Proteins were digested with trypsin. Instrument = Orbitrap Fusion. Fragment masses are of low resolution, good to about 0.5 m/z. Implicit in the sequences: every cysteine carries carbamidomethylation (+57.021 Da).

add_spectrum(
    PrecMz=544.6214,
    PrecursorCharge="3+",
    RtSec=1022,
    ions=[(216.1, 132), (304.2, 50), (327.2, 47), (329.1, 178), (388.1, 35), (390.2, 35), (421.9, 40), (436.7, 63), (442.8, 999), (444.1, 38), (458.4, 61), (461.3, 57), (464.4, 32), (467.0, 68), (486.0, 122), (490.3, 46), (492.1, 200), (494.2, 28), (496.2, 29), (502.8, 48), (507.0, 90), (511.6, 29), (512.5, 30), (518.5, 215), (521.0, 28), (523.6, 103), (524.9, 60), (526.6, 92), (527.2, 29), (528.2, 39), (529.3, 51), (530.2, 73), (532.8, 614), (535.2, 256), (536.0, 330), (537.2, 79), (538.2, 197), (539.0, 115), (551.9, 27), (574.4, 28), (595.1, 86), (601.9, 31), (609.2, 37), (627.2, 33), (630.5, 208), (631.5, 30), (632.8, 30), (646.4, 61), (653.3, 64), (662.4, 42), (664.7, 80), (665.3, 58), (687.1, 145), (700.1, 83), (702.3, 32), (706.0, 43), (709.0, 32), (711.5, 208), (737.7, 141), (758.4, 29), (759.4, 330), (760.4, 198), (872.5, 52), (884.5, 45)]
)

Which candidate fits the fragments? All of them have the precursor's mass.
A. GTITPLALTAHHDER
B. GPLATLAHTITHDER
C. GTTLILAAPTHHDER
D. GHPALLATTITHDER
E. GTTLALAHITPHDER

Answer: E

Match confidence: secure, 99%
Explained peaks: 630.5: y11++ | 492.1: y13+++ | 538.2: y9++ or y4-H2O | 687.1: y12++ | 737.7: y13++ | 595.1: y10++ | 653.3: y5 | 304.2: y2 | 502.8: y8++ | 490.3: b10++